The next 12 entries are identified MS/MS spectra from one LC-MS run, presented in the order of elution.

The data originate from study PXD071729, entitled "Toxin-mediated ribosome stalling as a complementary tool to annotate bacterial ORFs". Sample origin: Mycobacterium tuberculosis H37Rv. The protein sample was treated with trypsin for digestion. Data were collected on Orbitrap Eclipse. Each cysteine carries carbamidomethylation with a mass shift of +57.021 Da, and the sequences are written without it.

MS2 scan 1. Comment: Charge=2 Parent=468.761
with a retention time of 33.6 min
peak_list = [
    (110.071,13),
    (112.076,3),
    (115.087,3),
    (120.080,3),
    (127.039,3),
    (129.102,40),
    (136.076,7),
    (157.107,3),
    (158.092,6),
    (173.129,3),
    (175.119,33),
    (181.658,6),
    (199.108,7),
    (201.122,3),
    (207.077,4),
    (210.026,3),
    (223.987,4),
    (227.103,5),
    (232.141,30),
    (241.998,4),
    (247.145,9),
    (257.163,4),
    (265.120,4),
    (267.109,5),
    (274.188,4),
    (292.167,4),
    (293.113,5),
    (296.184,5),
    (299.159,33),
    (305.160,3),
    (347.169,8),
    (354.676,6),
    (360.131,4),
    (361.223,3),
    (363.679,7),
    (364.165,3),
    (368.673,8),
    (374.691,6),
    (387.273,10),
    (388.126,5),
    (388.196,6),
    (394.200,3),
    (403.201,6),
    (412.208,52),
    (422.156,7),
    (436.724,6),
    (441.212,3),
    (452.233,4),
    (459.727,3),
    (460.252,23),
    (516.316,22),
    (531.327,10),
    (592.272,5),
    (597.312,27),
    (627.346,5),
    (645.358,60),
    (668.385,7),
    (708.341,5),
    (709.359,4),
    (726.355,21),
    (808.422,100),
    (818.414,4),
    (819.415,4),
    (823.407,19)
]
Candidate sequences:
1) KYEEIVR, 99%
Elemental formula: C42H69N11O13 | Share of listed intensity explained: 41% | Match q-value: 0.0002 | Protein match: Bifunctional (p)ppGpp synthase/hydrolase RelA (relA, P9WHG9) | Protein positions: 200-206 | Taxon: Mycobacterium tuberculosis | Observed mass: 935.507 Da
Annotated peaks:
  136.076 imm. Y
  157.107 y1-H2O
  158.092 y1-NH3
  175.119 y1
  257.163 y2-NH3
  274.188 y2
  292.167 b2
  387.273 y3
  403.201 b3-H2O
  422.156 int(YEE)
  460.252 precursor-NH3++
  516.316 y4
  627.346 y5-H2O
  645.358 y5
  808.422 y6

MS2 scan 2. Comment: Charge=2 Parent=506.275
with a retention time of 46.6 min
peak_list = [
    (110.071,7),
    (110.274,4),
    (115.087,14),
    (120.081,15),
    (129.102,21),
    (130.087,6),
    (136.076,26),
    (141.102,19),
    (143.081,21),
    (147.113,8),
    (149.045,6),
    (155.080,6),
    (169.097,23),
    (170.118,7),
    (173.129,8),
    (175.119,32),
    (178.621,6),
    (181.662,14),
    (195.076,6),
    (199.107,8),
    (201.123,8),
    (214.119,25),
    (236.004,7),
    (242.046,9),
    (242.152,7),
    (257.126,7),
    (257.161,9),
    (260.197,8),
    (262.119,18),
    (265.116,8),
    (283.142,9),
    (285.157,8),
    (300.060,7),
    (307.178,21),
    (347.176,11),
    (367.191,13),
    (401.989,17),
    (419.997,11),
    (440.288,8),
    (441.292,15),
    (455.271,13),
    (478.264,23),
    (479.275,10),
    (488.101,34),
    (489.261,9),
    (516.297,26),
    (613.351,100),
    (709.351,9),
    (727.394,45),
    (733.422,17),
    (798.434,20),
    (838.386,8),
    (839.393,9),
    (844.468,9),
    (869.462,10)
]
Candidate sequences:
1) AAAANPPMIR, 99%
Elemental formula: C43H74N14O12S | Share of listed intensity explained: 42% | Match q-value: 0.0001 | Protein match: Medium/long-chain-fatty-acid--CoA/3-oxocholest-4-en-26-oate--CoA ligase (fadD19, P9WQ51) | Protein positions: 216-225 | Taxon: Mycobacterium tuberculosis | Observed mass: 1010.535 Da
Annotated peaks:
  115.087 a2
  143.081 b2
  175.119 y1
  214.119 b3
  257.126 int(AAN)
  257.161 a4
  283.142 int(ANP)
  285.157 b4
  307.178 y5++
  516.297 y4
  613.351 y5
  727.394 y6
  798.434 y7
  869.462 y8

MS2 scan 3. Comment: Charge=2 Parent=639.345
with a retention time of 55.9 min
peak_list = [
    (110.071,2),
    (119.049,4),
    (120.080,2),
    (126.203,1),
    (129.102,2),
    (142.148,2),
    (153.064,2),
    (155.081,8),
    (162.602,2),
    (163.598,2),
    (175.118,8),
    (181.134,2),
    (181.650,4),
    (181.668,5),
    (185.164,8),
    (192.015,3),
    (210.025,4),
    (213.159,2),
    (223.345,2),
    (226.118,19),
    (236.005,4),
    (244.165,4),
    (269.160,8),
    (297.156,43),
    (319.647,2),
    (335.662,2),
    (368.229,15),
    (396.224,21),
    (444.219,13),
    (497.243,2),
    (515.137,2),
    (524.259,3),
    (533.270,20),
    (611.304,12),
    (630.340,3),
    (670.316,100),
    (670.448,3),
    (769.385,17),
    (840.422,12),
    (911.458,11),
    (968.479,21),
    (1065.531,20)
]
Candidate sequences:
1) LVPGAAVPEGPDR, 99%
Elemental formula: C56H92N16O18 | Share of listed intensity explained: 78% | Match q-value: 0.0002 | Protein match: histidine kinase (Rv3365c, Q93IG6) | Protein positions: 805-817 | Taxon: Mycobacterium tuberculosis | Observed mass: 1276.675 Da
Annotated peaks:
  155.081 int(PG)
  175.118 y1
  185.164 a2
  213.159 b2
  226.118 int(PGA)
  297.156 int(PGAA)
  335.662 y6++
  396.224 int(PGAAV)
  444.219 y4
  524.259 y11-H2O++
  533.270 y11++
  630.340 precursor-H2O++
  670.316 y6
  769.385 y7
  840.422 y8
  911.458 y9
  968.479 y10
  1065.531 y11

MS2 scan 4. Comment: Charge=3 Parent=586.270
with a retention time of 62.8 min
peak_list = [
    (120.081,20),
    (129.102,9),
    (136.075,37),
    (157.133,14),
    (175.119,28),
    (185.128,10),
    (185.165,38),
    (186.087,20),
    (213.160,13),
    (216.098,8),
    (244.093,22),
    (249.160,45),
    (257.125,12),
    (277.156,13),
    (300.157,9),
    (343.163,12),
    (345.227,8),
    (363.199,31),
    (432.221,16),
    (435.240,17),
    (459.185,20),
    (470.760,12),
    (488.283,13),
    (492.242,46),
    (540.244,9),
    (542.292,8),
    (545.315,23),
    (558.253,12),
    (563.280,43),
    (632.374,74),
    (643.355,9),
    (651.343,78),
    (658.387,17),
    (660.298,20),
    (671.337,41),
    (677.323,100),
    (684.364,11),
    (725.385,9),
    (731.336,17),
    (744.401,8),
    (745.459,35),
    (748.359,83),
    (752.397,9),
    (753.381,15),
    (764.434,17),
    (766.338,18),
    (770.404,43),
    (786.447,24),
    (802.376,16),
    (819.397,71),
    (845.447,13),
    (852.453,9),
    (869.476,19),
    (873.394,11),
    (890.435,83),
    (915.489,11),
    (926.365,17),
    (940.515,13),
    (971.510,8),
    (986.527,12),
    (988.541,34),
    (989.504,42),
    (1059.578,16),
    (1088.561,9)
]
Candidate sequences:
1) NKPTTAAFCDAEFER, 90%
Elemental formula: C75H113N21O26S | Share of listed intensity explained: 6% | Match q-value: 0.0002 | Protein match: Probable peptidase (Rv0457c, O07178) | Protein positions: 32-46 | Taxon: Mycobacterium tuberculosis | Observed mass: 1755.788 Da
Annotated peaks:
  120.081 imm. F
  175.119 y1
  542.292 b5
  684.364 b7
  766.338 y6
  926.365 y7
Another precursor seems to contribute: LVSQNEVVAAANAESTR, 3+, precursor 586.97. Ions: b2 213.160, y3 363.199, y4 492.242, y5 563.280, b6 671.337, y6 677.323, y7 748.359, b7 770.404, y8 819.397, b8 869.476, y9 890.435, y10 989.504, y11 1088.561

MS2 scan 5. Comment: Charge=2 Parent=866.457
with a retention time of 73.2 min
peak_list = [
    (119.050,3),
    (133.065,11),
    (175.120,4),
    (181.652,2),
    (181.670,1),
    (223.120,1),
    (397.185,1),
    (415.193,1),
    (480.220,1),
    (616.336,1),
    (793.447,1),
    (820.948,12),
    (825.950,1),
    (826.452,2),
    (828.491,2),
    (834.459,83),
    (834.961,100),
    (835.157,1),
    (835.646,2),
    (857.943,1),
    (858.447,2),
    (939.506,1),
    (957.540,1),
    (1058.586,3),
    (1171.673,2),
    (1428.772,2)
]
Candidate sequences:
1) M[Oxidation]RQEITEVIALQER, 90%
Elemental formula: C72H126N22O25S | Share of listed intensity explained: 83% | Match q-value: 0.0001 | Protein match: 5-methyltetrahydropteroyltriglutamate--homocysteine methyltransferase (metE, P9WK07) | Protein positions: 467-480 | Taxon: Mycobacterium tuberculosis | Observed mass: 1730.899 Da
Annotated peaks:
  175.120 y1
  415.193 y3-NH3
  616.336 y5
  828.491 y7
  834.459 precursor-CH4SO++
  834.961 precursor-CH4SO++ isotope
  857.943 precursor-NH3++
  858.447 precursor-NH3++ isotope
  957.540 y8
  1058.586 y9
  1171.673 y10
  1428.772 b12

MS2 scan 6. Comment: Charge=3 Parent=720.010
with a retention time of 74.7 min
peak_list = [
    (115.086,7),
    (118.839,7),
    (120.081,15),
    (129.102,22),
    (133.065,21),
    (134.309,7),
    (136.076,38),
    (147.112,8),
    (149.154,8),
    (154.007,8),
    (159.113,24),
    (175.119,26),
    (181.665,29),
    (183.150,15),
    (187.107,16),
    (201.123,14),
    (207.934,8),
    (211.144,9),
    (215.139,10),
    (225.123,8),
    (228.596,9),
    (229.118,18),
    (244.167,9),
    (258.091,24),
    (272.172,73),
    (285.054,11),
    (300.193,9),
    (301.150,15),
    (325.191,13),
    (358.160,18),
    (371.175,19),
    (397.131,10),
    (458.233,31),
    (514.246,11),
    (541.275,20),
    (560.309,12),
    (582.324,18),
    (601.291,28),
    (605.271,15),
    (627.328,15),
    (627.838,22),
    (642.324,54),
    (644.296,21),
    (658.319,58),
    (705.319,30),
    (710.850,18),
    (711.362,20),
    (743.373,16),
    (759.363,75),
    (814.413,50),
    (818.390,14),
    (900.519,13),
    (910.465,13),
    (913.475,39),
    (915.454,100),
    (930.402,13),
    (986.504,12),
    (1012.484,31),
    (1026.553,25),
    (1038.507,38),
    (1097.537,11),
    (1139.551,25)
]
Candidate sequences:
1) IDEVSGEAELEAGVTGPEAER, 99%
Elemental formula: C89H144N24O38 | Share of listed intensity explained: 32% | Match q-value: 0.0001 | Protein match: Possible flavoprotein (Rv2251, L0TBR2) | Protein positions: 109-129 | Taxon: Mycobacterium tuberculosis | Observed mass: 2157.008 Da
Annotated peaks:
  175.119 y1
  201.123 a2
  229.118 b2
  301.150 y5++
  358.160 b3
  371.175 y7-H2O++
  458.233 y9++
  601.291 b6
  658.319 y6
  759.363 y7
  915.454 y9
  930.402 b9
  986.504 y10
  1097.537 y11-H2O

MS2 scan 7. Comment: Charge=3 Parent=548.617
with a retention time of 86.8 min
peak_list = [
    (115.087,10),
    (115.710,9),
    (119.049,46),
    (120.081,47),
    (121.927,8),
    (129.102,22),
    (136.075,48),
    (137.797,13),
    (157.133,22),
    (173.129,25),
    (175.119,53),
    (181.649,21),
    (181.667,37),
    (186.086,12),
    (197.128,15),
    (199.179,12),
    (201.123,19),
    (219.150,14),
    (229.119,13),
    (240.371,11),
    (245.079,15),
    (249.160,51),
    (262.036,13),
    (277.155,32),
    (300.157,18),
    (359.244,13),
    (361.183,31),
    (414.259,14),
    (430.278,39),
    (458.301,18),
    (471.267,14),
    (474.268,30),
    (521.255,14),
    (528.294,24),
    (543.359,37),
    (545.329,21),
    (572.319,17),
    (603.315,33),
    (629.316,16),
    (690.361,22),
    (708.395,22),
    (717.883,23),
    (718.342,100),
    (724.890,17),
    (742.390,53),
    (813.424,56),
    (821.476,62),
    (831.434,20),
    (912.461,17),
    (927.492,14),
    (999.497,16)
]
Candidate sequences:
1) SRNIGVDALDELADR, 99%
Elemental formula: C67H114N22O26 | Share of listed intensity explained: 35% | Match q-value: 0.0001 | Protein match: Possible protease IV SppA (Endopeptidase IV) (Signal peptide peptidase) (sppA, P95072) | Protein positions: 235-249 | Taxon: Mycobacterium tuberculosis | Observed mass: 1642.829 Da
Annotated peaks:
  175.119 y1
  229.119 y4-NH3++
  300.157 int(DAL)
  361.183 y3
  471.267 b4
  474.268 y4
  528.294 b5
  603.315 y5
  718.342 y6
  742.390 b7
  813.424 b8
  831.434 y7
  999.497 y9-H2O
Another precursor seems to contribute: YLLYSPLTK, 2+, precursor 549.32. Ions: b2 277.155, y4 458.301, y5 545.329, y6 708.395, y7 821.476

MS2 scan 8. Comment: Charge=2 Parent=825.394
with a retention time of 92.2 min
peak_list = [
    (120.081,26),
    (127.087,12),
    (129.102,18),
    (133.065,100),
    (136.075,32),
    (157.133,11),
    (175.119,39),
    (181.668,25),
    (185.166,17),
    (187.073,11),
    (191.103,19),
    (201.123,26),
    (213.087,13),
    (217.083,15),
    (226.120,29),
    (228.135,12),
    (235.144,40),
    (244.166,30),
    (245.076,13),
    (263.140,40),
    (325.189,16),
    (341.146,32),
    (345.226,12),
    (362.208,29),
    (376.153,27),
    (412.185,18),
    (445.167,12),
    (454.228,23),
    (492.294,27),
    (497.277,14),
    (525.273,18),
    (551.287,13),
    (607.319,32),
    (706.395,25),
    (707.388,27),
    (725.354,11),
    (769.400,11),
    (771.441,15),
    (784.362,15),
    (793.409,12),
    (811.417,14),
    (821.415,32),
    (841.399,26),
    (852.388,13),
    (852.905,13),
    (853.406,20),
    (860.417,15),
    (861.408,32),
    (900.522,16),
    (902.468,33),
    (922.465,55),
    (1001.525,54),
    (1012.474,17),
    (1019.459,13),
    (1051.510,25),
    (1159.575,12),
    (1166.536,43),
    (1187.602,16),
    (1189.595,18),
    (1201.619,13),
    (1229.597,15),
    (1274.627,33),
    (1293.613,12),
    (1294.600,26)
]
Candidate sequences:
1) DLM[Oxidation]SWVDRPITETA, 99%
Elemental formula: C71H112N18O25S | Share of listed intensity explained: 14% | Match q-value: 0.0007 | Protein match: Ketol-acid reductoisomerase (NADP(+)) (ilvC, P9WKJ7) | Protein positions: 324-337 | Taxon: Mycobacterium tuberculosis | Observed mass: 1648.773 Da
Annotated peaks:
  191.103 y2
  201.123 a2
  376.153 b3
  1001.525 y9
  1019.459 b8
  1187.602 y10
  1229.597 b10
  1274.627 y11

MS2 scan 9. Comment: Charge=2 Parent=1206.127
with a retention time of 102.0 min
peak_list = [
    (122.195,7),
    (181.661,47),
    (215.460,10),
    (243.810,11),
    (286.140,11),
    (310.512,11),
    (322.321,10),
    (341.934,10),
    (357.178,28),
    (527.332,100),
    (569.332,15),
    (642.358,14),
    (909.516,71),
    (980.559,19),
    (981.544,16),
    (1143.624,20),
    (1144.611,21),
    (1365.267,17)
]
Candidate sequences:
1) VEGAVLLDDQDIYAPGIDPVGVR, 90%
Elemental formula: C107H171N27O36 | Share of listed intensity explained: 64% | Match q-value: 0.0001 | Protein match: Phosphate import ATP-binding protein PstB 1 (pstB1, P9WQL1) | Protein positions: 62-84 | Taxon: Mycobacterium tuberculosis | Observed mass: 2410.239 Da
Annotated peaks:
  286.140 b3
  357.178 b4
  527.332 y5
  569.332 b6
  642.358 y6
  909.516 y9
  980.559 y10
  1143.624 y11

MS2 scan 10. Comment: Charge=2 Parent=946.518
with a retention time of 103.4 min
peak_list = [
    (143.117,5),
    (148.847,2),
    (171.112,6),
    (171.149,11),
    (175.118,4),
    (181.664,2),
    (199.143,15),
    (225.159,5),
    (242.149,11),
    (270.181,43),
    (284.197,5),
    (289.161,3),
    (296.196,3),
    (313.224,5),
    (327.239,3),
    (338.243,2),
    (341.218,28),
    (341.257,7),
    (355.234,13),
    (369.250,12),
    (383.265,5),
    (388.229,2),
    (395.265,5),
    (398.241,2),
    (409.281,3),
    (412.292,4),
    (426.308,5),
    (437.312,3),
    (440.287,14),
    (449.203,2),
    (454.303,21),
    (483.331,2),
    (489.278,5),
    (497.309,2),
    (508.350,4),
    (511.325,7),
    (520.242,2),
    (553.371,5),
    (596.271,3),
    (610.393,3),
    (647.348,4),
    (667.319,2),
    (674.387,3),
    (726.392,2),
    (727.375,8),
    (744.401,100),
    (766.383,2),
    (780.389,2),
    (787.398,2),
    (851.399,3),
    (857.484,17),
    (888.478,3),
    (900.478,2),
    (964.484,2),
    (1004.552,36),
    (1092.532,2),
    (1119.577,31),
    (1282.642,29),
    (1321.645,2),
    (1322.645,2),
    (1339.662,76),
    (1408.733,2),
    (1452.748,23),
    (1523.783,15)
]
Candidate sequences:
1) VVAVALGYDFLPGTTVNR, 99%
Elemental formula: C87H138N22O25 | Share of listed intensity explained: 83% | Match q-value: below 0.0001 | Protein match: Probable beta-ketoacyl CoA thiolase FadA3 (fadA3, O53422) | Protein positions: 71-88 | Taxon: Mycobacterium tuberculosis | Observed mass: 1891.021 Da
Annotated peaks:
  143.117 int(VA-CO)
  171.112 int(VA)
  171.149 a2
  175.118 y1
  199.143 b2
  242.149 int(AVA)
  270.181 b3
  284.197 int(VAL)
  289.161 y2
  341.218 int(VAVA)
  341.257 a4
  355.234 int(AVAL)
  369.250 b4
  388.229 y3
  412.292 a5
  440.287 b5
  449.203 int(LGYD)
  489.278 y4
  553.371 b6
  610.393 b7
  647.348 y6
  726.392 y7-H2O
  727.375 y7-NH3
  744.401 y7
  857.484 y8
  888.478 b9
  1004.552 y9
  1119.577 y10
  1282.642 y11
  1321.645 y12-H2O
  1322.645 y12-NH3
  1339.662 y12
  1452.748 y13
  1523.783 y14

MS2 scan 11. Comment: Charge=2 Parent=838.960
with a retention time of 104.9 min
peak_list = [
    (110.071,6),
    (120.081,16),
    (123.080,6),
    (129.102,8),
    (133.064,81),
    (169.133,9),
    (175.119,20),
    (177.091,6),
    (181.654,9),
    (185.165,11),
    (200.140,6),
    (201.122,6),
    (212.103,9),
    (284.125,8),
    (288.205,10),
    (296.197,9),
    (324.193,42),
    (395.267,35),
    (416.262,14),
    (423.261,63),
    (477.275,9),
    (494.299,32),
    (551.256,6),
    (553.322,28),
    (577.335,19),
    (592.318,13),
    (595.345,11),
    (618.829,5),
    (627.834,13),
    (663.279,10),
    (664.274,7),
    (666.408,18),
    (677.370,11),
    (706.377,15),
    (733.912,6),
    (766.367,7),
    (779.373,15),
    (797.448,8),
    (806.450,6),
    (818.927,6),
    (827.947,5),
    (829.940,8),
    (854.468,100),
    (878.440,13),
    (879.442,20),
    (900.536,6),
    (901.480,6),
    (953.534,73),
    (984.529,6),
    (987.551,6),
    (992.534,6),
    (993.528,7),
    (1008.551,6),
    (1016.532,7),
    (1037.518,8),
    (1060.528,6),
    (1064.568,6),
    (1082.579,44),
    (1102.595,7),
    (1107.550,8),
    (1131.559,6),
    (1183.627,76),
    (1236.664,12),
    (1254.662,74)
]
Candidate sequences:
1) [Gln->pyro-Glu]-QVLVATEVGMLHQLR, 99%
Elemental formula: C74H125N21O21S | Share of listed intensity explained: 68% | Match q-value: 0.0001 | Protein match: Quinolinate synthase (nadA, P9WJK1) | Protein positions: 269-283 | Taxon: Mycobacterium tuberculosis | Observed mass: 1675.905 Da
Annotated peaks:
  110.071 imm. H
  175.119 y1
  288.205 y2
  296.197 a3
  324.193 b3
  395.267 a4
  416.262 y3
  423.261 b4
  477.275 y8++
  494.299 b5
  553.322 y4
  577.335 b6-H2O
  592.318 y10++
  595.345 b6
  618.829 y11-H2O++
  627.834 y11++
  666.408 y5
  677.370 y12++
  706.377 b7-H2O
  733.912 y13++
  797.448 y6
  854.468 y7
  953.534 y8
  1064.568 y9-H2O
  1082.579 y9
  1183.627 y10
  1236.664 y11-H2O
  1254.662 y11

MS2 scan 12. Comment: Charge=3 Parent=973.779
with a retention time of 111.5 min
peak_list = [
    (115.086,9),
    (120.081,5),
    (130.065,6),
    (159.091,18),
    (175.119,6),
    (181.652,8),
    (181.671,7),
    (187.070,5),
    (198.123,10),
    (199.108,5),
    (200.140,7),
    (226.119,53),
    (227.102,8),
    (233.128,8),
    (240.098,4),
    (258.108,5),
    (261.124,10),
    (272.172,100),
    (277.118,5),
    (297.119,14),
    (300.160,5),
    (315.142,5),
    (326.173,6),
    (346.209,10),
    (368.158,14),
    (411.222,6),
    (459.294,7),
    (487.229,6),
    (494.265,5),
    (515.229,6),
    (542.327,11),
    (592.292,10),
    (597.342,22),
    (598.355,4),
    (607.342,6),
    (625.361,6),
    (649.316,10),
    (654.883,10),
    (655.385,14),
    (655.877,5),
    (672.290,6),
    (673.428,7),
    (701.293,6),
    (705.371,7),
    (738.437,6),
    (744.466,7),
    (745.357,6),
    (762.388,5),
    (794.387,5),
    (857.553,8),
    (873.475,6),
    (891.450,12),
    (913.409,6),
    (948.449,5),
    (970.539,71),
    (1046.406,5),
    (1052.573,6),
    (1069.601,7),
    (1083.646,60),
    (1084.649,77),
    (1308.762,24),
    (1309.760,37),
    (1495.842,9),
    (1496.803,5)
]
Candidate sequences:
1) LDADAADCDVDDM[Oxidation]LWQVPYLPIDPR, 90%
Elemental formula: C127H191N31O44S2 | Share of listed intensity explained: 31% | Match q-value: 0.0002 | Protein match: 2-isopropylmalate synthase (leuA, P9WQB3) | Protein positions: 392-416 | Taxon: Mycobacterium tuberculosis | Observed mass: 2918.315 Da
Annotated peaks:
  159.091 imm. W
  175.119 y1
  272.172 y2
  300.160 b3
  326.173 int(PID)
  597.342 y5
  672.290 b7
  873.475 y7
  970.539 y8
  1046.406 b10
  1052.573 y9-NH3
  1069.601 y9
  1496.803 y12
Another precursor seems to contribute: EQGAFEGPPPWNIGEPQPELATLIAAGK, 3+, precursor 973.16. Ions: b2 258.108, y4 346.209, y5 459.294, y7 673.428, y8 744.466, b9 913.409, y11 1083.646